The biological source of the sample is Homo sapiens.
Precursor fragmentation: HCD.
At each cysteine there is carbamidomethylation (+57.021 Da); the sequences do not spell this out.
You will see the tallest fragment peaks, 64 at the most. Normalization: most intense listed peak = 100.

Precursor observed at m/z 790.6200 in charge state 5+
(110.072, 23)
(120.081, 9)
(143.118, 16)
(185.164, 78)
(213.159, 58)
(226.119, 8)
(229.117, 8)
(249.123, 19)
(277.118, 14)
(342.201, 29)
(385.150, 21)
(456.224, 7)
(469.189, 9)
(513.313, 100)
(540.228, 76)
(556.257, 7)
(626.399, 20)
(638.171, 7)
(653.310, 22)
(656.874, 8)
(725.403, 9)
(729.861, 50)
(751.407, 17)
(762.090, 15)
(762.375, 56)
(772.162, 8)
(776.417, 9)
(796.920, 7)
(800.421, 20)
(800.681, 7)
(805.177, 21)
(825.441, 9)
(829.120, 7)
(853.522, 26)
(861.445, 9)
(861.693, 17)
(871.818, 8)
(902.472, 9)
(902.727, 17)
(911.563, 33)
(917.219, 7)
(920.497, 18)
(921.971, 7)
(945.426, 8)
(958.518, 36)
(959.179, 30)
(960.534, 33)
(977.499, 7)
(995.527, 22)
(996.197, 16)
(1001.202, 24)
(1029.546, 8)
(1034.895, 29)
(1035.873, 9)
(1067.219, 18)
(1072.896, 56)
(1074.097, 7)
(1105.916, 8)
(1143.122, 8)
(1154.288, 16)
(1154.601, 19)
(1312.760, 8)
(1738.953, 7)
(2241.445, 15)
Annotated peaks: 185.164 a(2), 213.159 b(2), 1072.896 y(29)+++, 958.518 y(26)+++, 911.563 y(8), 960.534 y(18)++, 1034.895 y(28)+++, 342.201 b(3), 1001.202 y(27)+++, 110.072 Imm-H, 920.497 y(25)+++, 762.090 y(21)+++, 120.081 Imm-F, 725.403 y(13)++, 1312.760 y(12), 656.874 y(12)++, 1105.916 y(30)+++, 1074.097 y(20)++
Best match: IVEFGSVNTQNFQSLHNIGSVVQHSEGKPLNVTVIR with an M+1 precursor - 0.85
PTMs: none; Elemental formula: C174H279N51O54; Theoretical neutral mass: 3947.0653 Da; Matched intensity: 37%; Cleavages seen: 14 of 35; From protein: 26S proteasome non-ATPase regulatory subunit 9 (PSMD9, O00233); Position in protein: 159-194; Species: Homo sapiens; Measured neutral mass: 3948.064 Da (M+1 peak); Order taken from the database: I1-V2, F4-S6, F12-L15, N17-I18, G19-Q23, S25-K28, P29-R36